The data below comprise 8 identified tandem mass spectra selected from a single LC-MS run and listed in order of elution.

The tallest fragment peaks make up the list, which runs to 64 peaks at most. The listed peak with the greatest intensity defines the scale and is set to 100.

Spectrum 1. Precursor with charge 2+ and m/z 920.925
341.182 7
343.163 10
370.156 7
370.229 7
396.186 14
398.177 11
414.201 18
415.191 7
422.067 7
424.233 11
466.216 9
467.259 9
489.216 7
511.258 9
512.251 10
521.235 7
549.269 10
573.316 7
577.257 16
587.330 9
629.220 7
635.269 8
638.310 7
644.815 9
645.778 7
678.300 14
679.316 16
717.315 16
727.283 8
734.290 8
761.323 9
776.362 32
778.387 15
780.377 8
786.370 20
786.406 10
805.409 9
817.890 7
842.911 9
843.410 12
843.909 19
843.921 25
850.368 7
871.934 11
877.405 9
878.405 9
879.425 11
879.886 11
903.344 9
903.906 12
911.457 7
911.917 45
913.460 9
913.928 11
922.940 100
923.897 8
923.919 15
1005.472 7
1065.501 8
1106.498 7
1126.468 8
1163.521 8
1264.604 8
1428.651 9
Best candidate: AAEAAYTGTQTPVEEM[Oxidation]R, probability 0.99
Explained intensity: 31%; Bonds covered: 9 of 16; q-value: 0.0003; Measured neutral mass: 1839.835 Da; Order taken from the database: A1-A4, V13-R17
Fragment matches: b4 343.163 | b5-H2O 396.186 | b5 414.201 | a6 549.269 | b6 577.257 | b7 678.300 | y5 679.316 | b8-H2O 717.315 | y6 776.362 | y7 877.405 | y7 13C 878.405 | precursor-H2O 2+ 911.917 | y8 1005.472 | b11 1065.501 | y9 1106.498 | y10 1163.521 | y11 1264.604

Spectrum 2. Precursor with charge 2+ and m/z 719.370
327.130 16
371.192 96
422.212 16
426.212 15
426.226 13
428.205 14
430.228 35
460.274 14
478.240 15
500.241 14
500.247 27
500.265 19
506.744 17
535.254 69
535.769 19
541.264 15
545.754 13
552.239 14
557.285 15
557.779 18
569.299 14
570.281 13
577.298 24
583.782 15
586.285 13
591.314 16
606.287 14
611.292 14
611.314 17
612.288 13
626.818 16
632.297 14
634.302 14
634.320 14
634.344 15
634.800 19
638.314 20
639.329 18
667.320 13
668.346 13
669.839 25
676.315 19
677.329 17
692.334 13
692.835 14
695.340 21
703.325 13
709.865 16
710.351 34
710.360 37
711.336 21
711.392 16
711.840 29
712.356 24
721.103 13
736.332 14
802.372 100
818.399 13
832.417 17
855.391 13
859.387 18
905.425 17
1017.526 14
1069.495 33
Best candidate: VGQHNEAIEALEK, probability 0.90
Explained intensity: 12%; Bonds covered: 5 of 12; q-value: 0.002; Measured neutral mass: 1436.725 Da; Order taken from the database: G2-Q3, N5-A7, I8-E9, A10-K13
Fragment matches: b4 422.212 | y4 460.274 | y9-NH3 2+ 500.247 | y10 2+ 577.298 | y12 2+ 669.839 | precursor-H2O 2+ 710.360 | b7 736.332

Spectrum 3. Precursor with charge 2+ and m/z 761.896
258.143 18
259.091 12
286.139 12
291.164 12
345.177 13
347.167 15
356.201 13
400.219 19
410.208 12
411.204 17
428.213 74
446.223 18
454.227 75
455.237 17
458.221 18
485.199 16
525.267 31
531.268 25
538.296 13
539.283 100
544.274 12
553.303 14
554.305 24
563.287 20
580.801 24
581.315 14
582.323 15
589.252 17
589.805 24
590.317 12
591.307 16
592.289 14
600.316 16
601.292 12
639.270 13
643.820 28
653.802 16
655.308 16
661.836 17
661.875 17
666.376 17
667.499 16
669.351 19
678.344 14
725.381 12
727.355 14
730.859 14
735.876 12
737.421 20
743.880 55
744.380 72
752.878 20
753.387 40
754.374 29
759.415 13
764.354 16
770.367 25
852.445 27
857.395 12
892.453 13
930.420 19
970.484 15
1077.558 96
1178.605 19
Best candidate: SLGSTPQDAIVYGSK, probability 0.99
Explained intensity: 47%; Bonds covered: 10 of 14; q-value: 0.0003; Measured neutral mass: 1521.777 Da; Order taken from the database: S1-L2, P6-Q7, G13-K15
Fragment matches: b3 258.143 | internal STP 286.139 | y3 291.164 | b4 345.177 | b5-H2O 428.213 | b5 446.223 | y4 454.227 | b6-H2O 525.267 | y10 2+ 539.283 | y5 553.303 | y11-H2O 2+ 580.801 | y11 2+ 589.805 | y13 2+ 661.836 | y6 666.376 | y7 737.421 | precursor-H2O 2+ 752.878 | precursor-NH3 2+ 753.387 | y8 852.445 | b9 857.395 | b10 970.484 | y10 1077.558 | y11 1178.605

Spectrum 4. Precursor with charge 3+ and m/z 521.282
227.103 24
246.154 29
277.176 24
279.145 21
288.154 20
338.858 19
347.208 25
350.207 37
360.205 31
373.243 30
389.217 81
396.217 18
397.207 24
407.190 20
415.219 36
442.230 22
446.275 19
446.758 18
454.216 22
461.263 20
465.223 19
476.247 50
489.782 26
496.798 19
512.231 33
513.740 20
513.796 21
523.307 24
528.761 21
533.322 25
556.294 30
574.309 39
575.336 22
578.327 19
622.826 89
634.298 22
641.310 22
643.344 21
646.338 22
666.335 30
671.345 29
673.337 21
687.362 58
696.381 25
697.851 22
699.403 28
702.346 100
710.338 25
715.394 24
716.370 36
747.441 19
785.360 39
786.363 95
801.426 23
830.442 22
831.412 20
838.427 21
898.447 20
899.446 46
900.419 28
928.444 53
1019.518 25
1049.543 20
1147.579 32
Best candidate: VAFKPYKSPEPEGL, probability 0.90
Explained intensity: 19%; Bonds covered: 6 of 13; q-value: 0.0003; Measured neutral mass: 1560.824 Da; Order taken from the database: V1-K4, Y6-S8, P9-E10, G13-L14
Fragment matches: y4-H2O 397.207 | y4 415.219 | b4 446.275 | b8 2+ 461.263 | b10 2+ 574.309 | b11 2+ 622.826 | y6 641.310 | b12 2+ 687.362 | y7-H2O 710.338 | y8-H2O 838.427 | y9 1019.518

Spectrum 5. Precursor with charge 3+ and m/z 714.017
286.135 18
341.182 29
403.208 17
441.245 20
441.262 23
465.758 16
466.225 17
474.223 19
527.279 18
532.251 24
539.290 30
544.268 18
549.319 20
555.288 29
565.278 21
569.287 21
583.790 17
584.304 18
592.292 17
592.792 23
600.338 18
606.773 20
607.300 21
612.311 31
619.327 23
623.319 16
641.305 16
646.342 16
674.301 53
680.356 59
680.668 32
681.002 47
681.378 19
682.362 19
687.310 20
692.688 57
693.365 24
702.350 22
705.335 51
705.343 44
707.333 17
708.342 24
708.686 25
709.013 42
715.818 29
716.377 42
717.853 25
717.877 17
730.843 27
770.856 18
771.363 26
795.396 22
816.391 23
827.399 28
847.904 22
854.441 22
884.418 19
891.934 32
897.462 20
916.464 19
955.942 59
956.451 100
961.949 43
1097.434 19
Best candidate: TKEQLSM[Oxidation]NDFHLYAVEAK, probability 0.99
Explained intensity: 38%; Bonds covered: 9 of 17; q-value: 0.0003; Measured neutral mass: 2139.029 Da; Order taken from the database: T1-K2, E3-Q4, S6-D9, Y13-A14, V15-E16, A17-K18
Fragment matches: b3-H2O 341.182 | y8 2+ 465.758 | y9 2+ 539.290 | b5 600.338 | b11 2+ 674.301 | y6 680.356 | precursor-CH4SO 3+ 692.688 | precursor-NH3 3+ 708.342 | b12 2+ 730.843 | y13 2+ 770.856 | y13 2+ 13C 771.363 | y14-CH4SO 2+ 795.396 | b7-H2O 816.391 | y14 2+ 827.399 | b14 2+ 847.904 | y16 2+ 955.942 | y16 2+ 13C 956.451 | b16 2+ 961.949

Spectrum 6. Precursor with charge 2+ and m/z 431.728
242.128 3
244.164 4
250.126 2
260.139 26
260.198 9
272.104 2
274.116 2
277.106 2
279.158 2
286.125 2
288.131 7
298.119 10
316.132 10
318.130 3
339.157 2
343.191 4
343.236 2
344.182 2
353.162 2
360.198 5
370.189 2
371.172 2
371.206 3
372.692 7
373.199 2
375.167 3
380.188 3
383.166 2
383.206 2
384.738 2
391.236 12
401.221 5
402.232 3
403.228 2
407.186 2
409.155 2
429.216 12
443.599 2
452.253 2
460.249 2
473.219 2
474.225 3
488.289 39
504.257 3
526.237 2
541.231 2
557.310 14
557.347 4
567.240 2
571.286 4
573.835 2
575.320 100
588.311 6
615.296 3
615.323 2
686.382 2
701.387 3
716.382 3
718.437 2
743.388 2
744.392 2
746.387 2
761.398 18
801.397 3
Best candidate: TWSPMLK, probability 0.99
Explained intensity: 70%; Bonds covered: 5 of 6; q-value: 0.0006; Measured neutral mass: 861.441 Da; Order taken from the database: L6-K7
Fragment matches: a2 260.139 | y2 260.198 | internal WS 274.116 | y5-H2O 2+ 279.158 | b2 288.131 | internal SPM-H2O 298.119 | internal SPM 316.132 | internal WSP-H2O 353.162 | internal WSP 371.172 | y6-NH3 2+ 372.692 | b3 375.167 | y3 391.236 | internal SPML 429.216 | y4 488.289 | y5-H2O 557.310 | y5 575.320 | y6-H2O 743.388 | y6 761.398

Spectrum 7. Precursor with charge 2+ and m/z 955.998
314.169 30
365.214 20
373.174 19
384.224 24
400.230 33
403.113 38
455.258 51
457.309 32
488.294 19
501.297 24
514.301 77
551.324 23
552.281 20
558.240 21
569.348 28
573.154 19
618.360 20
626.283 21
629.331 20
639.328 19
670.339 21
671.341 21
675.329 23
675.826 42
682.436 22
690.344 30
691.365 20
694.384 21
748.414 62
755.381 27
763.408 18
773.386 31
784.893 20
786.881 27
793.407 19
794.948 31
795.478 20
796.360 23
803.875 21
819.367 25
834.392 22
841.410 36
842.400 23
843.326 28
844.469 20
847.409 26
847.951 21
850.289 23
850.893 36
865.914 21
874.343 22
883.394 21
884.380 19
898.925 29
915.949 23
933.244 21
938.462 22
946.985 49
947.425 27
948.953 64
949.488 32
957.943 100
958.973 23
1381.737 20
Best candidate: VAGVQIINSGQAGSDPEIR, probability 0.90
Explained intensity: 14%; Bonds covered: 5 of 18; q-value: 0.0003; Measured neutral mass: 1909.981 Da; Order taken from the database: V1-Q5, I6-N8, S9-A12, G13-S14, P16-R19
Fragment matches: b5 455.258 | y4 514.301 | b6-NH3 551.324 | y5 629.331 | y7-H2O 755.381 | y7 773.386 | b8 795.478

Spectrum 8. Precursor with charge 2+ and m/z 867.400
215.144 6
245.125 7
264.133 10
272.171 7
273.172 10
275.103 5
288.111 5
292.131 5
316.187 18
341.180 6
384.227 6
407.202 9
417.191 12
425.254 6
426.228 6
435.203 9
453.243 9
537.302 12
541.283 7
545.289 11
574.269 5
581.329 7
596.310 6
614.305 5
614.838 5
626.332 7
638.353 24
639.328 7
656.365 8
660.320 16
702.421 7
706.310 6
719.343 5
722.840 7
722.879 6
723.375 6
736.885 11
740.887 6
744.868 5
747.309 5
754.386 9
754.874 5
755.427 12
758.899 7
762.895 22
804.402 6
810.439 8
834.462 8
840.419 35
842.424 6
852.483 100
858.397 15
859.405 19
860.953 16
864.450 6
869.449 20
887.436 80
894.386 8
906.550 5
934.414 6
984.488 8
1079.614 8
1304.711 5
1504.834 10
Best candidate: QYWLDGMPENLDPR, probability 0.90
Explained intensity: 14%; Bonds covered: 4 of 13; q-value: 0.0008; Measured neutral mass: 1732.785 Da; Order taken from the database: Q1-Y2, W3-D5, G6-M7, P8-D12, P13-R14
Fragment matches: a2 264.133 | y2 272.171 | b2-NH3 275.103 | b2 292.131 | b4-NH3 574.269 | y5-H2O 596.310 | b5 706.310 | y7 840.419 | precursor-H2O 2+ 858.397 | b7 894.386

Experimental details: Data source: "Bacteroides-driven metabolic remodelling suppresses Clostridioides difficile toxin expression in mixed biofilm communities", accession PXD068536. Source organism: Phocaeicola dorei CL02T00C15. The study asks how Bacteroides species change Clostridioides difficile toxin expression in mixed biofilms. Proteomics compares Phocaeicola (Bacteroides) dorei biofilms grown alone with biofilms co-cultured with C. difficile, three biological replicates each. Conditions of this sample: strain: CL02T00C15; medium: SAB+ broth. The proteins underwent trypsin digestion. These spectra were measured on timsTOF Pro.